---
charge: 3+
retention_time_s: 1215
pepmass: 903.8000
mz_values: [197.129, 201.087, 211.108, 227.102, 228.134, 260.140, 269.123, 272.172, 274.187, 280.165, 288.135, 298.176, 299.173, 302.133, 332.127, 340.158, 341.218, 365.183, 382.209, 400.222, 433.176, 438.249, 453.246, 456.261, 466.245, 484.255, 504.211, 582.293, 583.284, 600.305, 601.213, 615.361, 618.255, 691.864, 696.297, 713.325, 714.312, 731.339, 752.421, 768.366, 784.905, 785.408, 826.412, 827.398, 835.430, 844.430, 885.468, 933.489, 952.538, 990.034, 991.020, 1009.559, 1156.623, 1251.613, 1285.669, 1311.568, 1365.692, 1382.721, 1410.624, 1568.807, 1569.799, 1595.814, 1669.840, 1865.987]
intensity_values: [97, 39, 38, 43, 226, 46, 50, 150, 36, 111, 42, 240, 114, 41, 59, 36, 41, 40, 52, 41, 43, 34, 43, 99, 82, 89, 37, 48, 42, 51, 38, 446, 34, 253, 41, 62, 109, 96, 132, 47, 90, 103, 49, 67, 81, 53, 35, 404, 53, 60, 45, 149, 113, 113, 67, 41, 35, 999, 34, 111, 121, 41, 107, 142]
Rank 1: LNATAEMIPVTWPEFGSLHPFVPR - firm, 99%
Mods: none | Molecular formula: C127H189N31O33S | Intensity explained: 85% | Cleavages seen: 16 of 23 | Order not fixed by the main ion series: L1-N2, A5-E6, P9-V10, S17-L18, P20-V22, P23-R24
Marked peaks: int. PV (197.129), int. AE (201.087), b2-NH3 (211.108), int. PE (227.102), b2 (228.134), int. TW-CO (260.140), y2 (272.172), int. PVT-H2O (280.165), int. TW (288.135), int. PVT (298.176), b3 (299.173), int. TAE (302.133), int. AEM (332.127), b4-H2O (382.209), b4 (400.222), int. TAEM (433.176), b5-H2O (453.246), int. PVTW (484.255), b6-H2O (582.293), b6 (600.305), y5 (615.361), y12²⁺ (691.864), b7-H2O (713.325), b7-NH3 (714.312), b7 (731.339), y6 (752.421), y13²⁺ (784.905), y13²⁺ isotope (785.408), b8-H2O (826.412), b8-NH3 (827.398), y14²⁺ (835.430), b8 (844.430), y16²⁺ (933.489), y8 (952.538), y17²⁺ (990.034), y9 (1009.559), y10 (1156.623), y11 (1285.669), y12-NH3 (1365.692), y12 (1382.721), y13 (1568.807), y13 isotope (1569.799), y14 (1669.840), y16 (1865.987)

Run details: The sample: organism: unclassified Chromatiaceae bacterium; strain: isolate SS13; material: cells. The enzyme used for digestion was trypsin. Measured on Q Exactive HF.